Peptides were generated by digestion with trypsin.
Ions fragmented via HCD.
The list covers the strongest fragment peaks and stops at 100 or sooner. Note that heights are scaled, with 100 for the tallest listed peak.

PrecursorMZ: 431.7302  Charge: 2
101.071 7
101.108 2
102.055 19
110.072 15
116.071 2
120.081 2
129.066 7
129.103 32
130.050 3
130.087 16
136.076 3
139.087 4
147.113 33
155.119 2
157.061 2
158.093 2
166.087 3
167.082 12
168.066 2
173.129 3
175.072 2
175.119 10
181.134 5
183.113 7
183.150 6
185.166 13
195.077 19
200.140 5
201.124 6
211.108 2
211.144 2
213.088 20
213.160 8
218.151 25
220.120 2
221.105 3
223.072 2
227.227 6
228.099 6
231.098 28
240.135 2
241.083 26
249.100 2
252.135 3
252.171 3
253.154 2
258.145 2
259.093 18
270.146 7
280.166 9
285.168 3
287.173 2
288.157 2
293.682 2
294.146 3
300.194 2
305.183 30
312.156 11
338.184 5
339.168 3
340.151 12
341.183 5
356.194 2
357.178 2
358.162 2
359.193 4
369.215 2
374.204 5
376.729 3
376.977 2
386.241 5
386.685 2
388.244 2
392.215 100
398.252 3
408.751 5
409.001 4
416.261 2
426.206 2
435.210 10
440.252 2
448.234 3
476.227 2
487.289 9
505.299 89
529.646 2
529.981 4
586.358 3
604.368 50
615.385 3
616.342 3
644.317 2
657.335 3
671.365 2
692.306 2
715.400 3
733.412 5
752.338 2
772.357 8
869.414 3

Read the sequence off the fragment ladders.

Neutral mass 861.446 Da (precursor m/z 431.7302, 2+).

y series, read from the C-terminus, beginning at water plus a proton (19.018):
y1 147.113: +128.095 = K
y2 218.151: +71.038 = A
y3 305.183: +87.032 = S
y4 392.215: +87.032 = S
y5 505.299: +113.084 = L/I
y6 604.368: +99.069 = V
y7 733.412: +129.044 = E
Gap between the last y ion and the whole peptide (MH+): 129.04 = E

b series, reading in from the N-terminus, initial value a proton (1.007):
b2 259.093: +258.086 = perhaps E + E
b3 358.162: +99.069 = V

The matching peptide is EEVLSSAK; 861.444 Da is its calculated mass. These steps cannot tell L from I.

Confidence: 0.99
Assigned peaks:
147.113: y1
218.151: y2
305.183: y3
392.215: y4
505.299: y5
253.154: y5^2+
604.368: y6
733.412: y7
259.093: b2
358.162: b3
129.103: y1-H2O
130.087: y1-NH3
200.140: y2-H2O
201.124: y2-NH3
287.173: y3-H2O
288.157: y3-NH3
374.204: y4-H2O
487.289: y5-H2O
586.358: y6-H2O
293.682: y6-H2O^2+
715.400: y7-H2O
241.083: b2-H2O
340.151: b3-H2O
102.055: a1
231.098: a2
157.061: internal SS-H2O
175.072: internal SS
185.166: internal VL-CO
213.160: internal VL
300.194: internal VLS
359.193: internal LSSA
101.108: immonium K